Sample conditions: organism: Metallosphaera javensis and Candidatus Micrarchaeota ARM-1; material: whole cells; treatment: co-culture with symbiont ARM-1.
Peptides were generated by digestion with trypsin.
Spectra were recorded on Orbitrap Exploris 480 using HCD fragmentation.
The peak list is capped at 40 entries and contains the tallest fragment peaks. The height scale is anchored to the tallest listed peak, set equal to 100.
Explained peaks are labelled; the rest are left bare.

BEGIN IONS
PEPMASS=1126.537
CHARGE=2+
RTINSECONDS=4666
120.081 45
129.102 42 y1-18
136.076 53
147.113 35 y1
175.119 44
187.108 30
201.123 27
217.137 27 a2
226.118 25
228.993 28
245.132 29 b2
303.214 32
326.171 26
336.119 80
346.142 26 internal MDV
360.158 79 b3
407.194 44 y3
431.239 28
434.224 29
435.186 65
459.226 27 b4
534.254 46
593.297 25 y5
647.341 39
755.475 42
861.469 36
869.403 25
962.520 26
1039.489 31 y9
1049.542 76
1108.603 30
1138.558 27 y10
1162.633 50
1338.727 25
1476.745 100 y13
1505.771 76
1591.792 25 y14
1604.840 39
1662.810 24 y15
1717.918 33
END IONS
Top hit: LMDVMADPQLVDTMVSVMEK - high
Mods: none
Calculated mass: 2251.0608 Da
Explained intensity: 34%
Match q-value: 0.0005
Measured neutral mass: 2251.059 Da
Residues the ladder does not order: L1-M2, P8-L10, D12-V15, S16-V17, M18-E19